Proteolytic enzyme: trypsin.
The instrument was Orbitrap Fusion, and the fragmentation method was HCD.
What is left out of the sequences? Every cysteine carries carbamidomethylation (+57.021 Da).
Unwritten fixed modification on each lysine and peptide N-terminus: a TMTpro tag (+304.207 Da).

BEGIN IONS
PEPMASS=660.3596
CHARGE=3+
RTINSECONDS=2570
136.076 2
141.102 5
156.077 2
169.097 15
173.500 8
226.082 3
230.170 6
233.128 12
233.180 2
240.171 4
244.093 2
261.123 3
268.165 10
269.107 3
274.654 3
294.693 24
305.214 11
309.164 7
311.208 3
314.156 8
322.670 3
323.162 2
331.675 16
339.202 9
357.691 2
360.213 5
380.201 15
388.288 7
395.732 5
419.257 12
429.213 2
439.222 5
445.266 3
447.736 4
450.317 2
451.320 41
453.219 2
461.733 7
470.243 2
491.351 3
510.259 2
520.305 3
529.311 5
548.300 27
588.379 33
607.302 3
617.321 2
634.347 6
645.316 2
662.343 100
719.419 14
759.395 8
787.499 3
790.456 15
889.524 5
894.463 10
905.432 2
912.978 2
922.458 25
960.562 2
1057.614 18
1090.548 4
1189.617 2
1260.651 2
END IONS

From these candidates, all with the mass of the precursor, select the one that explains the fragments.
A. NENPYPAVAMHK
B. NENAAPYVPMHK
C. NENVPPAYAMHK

Answer: A
Matches among the b and y ions: 20 for A, 9 for B and 12 for C.

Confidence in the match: 99%
Ions assigned:
* 136.076 = imm(Y)
* 141.102 = internal PA-CO
* 169.097 = internal PA
* 226.082 = internal EN-H2O
* 233.128 = internal PY-CO
* 244.093 = internal EN
* 261.123 = internal PY
* 268.165 = internal PAV
* 269.107 = internal MH
* 294.693 = y2^2
* 305.214 = tag ion
* 339.202 = internal PAVA
* 360.213 = y3^2
* 395.732 = y4^2
* 419.257 = b1
* 429.213 = internal PYPA
* 445.266 = y5^2
* 451.320 = y1
* 470.243 = internal PAVAM
* 520.305 = a2
* 529.311 = y7^2
* 548.300 = b2
* 588.379 = y2
* 607.302 = internal PAVAMH
* 634.347 = a3
* 645.316 = b3-NH3
* 662.343 = b3
* 719.419 = y3
* 759.395 = b4
* 790.456 = y4
* 889.524 = y5
* 894.463 = a5
* 905.432 = b5-NH3
* 922.458 = b5
* 960.562 = y6
* 1057.614 = y7
* 1090.548 = b7
* 1189.617 = b8
* 1260.651 = b9